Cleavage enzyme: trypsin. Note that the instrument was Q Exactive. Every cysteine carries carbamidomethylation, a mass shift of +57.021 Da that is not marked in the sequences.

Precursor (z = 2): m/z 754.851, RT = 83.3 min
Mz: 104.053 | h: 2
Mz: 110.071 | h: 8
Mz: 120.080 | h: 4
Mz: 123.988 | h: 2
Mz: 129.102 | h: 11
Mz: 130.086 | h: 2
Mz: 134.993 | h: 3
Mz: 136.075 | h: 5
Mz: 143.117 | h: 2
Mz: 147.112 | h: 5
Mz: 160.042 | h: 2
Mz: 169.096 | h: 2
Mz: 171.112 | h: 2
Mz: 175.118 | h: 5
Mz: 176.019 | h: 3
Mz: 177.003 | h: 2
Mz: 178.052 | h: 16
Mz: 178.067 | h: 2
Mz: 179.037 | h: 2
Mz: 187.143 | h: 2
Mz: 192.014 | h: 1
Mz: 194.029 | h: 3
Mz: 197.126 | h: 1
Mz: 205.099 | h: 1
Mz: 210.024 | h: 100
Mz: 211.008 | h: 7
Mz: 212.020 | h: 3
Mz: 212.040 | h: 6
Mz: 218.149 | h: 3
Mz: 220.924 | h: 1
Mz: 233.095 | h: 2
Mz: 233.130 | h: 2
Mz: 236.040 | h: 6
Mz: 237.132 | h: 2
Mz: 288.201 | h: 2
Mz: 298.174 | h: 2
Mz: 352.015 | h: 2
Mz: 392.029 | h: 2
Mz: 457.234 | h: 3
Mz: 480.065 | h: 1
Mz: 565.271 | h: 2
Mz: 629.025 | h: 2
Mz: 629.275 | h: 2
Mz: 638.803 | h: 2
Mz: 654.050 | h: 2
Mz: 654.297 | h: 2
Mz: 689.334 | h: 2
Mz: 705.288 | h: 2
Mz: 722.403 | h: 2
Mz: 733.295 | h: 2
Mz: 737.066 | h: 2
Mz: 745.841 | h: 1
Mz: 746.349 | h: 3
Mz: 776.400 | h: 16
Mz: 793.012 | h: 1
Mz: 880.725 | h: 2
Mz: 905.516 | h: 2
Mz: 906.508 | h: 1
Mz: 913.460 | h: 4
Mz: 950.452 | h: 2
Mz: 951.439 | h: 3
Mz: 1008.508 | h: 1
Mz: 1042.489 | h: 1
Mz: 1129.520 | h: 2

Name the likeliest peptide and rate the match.
MTFSEHPYNNLR
P(correct): 99%

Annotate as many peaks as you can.
y_1 175.118 | y_2 288.201 | y_6 776.400 | y_7 913.460 | y_7^2+ 457.234 | y_9^2+ 565.271 | y_10^2+ 638.803 | y_11^2+ 689.334 | b_2 233.095 | b_6 733.295 | a_2 205.099 | precursor-H2O^2+ 745.841 | imm M 104.053 | imm H 110.071 | imm F 120.080 | imm Y 136.075 | precursor-H2O^2+ 13C 746.349

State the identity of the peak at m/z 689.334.
m/z 689.334 is assigned as y_11^2+, that is, the last 11 residues (TFSEHPYNNLR), charge 2+.